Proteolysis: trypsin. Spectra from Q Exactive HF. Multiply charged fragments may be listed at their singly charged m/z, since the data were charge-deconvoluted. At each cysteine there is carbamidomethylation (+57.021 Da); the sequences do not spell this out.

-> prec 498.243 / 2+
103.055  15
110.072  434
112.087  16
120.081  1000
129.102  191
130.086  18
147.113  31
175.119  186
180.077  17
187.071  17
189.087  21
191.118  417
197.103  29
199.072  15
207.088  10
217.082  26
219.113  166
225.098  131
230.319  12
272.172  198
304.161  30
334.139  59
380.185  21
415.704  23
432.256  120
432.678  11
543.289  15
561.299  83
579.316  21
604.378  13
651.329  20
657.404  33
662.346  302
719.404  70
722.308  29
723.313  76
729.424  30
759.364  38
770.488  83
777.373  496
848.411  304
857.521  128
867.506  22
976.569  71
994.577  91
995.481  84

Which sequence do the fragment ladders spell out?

Precursor m/z 498.243, charge 2+, neutral mass 994.471 Da.

y ladder (C-terminus first), start = water + proton (19.018):
y1 175.119: +156.101 = R
y2 304.161: +129.042 = E
y3 432.256: +128.095 = K
y4 561.299: +129.043 = E
y5 662.346: +101.047 = T
y6 777.373: +115.027 = D
y7 848.411: +71.038 = A
Spacing between the final y ion and MH+: 147.07 = F

Here is the b series, read from the N-terminus and starting from a proton (1.007):
b2 219.113: +218.106 = tentatively A + F, order unknown
b3 334.139: +115.026 = D

For the matched peptide, FADTEKER, the calculated mass is 994.472 Da.

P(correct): 99%
Annotation:
* 112.09 = imm R-NH3
* 120.08 = imm F
* 175.12 = y1
* 187.07 = int(AD)
* 189.09 = int(DT-CO)
* 191.12 = a2
* 199.07 = int(DT-H2O)
* 217.08 = int(DT)
* 219.11 = b2
* 304.16 = y2
* 334.14 = b3
* 380.19 = y6-H2O++
* 415.70 = y7-H2O++
* 432.26 = y3
* 543.29 = y4-H2O
* 561.30 = y4
* 662.35 = y5
* 759.36 = y6-H2O
* 777.37 = y6
* 848.41 = y7
* 995.48 = precursor